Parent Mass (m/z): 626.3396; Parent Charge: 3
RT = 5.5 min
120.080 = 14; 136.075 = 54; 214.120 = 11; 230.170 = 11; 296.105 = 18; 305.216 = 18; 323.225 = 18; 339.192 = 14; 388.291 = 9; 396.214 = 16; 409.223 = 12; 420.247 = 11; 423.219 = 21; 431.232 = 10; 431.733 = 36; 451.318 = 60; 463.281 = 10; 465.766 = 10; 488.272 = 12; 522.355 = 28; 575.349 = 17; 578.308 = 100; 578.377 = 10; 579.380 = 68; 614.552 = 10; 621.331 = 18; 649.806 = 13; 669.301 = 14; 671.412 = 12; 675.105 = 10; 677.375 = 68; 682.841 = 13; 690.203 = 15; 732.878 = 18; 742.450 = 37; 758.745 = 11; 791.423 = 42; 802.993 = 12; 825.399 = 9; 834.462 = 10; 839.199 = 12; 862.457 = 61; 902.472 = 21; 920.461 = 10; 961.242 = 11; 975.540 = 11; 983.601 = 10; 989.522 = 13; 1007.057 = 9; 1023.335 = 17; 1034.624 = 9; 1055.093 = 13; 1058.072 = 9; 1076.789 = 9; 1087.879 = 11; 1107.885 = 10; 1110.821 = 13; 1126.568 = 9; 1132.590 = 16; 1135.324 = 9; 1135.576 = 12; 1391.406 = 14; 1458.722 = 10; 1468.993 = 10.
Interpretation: [TMTpro]-DSAVNAIC[Carbamidomethyl]YGAK[TMTpro]
Conf.: firm
Modified residues: a TMTpro tag on the N-terminus, carbamidomethylation on C8 and a TMTpro tag on K12
Molecular formula: C69[13C]14H135N17[15N]4O25S
Bond coverage: 10 of 11
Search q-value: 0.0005
Species: Homo sapiens
Measured neutral mass: 1875.997 Da
Peak assignments:
mz,ion
136.075,imm. Y
214.120,int(VN)
305.216,intact tag
420.247,b1
451.318,y1
522.355,y2
578.308,b3
579.380,y3
677.375,b4
742.450,y4
791.423,b5
834.462,a6
862.457,b6
902.472,y5
975.540,b7
1135.576,b8

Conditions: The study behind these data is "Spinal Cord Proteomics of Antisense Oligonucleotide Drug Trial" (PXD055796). In terms of species, the sample is from Homo sapiens. Sample details: run type: fraction series; material: spinal cord tissue; extract: high-pH reversed-phase peptide fraction; fraction: 86. Proteins were proteolysed with trypsin. Instrument: Orbitrap Astral (fragmentation by HCD).